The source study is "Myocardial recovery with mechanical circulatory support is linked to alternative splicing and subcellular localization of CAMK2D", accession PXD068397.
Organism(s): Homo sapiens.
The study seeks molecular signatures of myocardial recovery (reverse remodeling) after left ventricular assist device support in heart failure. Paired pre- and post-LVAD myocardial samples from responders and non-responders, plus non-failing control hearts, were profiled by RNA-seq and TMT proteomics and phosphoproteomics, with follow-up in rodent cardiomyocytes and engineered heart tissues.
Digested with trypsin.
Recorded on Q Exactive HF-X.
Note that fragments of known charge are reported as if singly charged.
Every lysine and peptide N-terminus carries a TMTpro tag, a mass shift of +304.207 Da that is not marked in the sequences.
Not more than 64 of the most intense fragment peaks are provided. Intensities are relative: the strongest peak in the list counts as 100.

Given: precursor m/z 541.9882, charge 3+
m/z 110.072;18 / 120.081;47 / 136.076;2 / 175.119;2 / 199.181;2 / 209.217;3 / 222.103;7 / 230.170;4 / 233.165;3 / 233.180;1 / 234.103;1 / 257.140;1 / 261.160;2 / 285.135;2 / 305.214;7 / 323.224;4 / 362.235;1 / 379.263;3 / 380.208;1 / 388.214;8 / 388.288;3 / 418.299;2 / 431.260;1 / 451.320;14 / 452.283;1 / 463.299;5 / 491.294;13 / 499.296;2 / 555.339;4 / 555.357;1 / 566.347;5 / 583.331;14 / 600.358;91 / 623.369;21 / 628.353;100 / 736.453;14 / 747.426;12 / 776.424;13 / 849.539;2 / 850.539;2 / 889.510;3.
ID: WHFLLGDK (0.99)
Calculated mass: 1622.9430 Da
Precursor mass error: -0.1 ppm
Protein match: NADH dehydrogenase [ubiquinone] 1 alpha subcomplex subunit 10, mitochondrial (NDUFA10, O95299)
Protein's organism: Homo sapiens
Neutral mass: 1622.943 Da
Termini: one end was not made by the enzyme
Interpreted peaks: 628.353: b2 | 600.358: a2 | 120.081: F immonium | 623.369: y3 | 110.072: H immonium | 451.320: y1 | 736.453: y4 | 491.294: b1 | 747.426: a3 | 388.214: b3^2+ | 305.214: tag ion | 463.299: a1 | 566.347: y2 | 233.165: internal FL-CO | 261.160: internal FL | 849.539: y5 | 285.135: internal HF | 257.140: internal HF-CO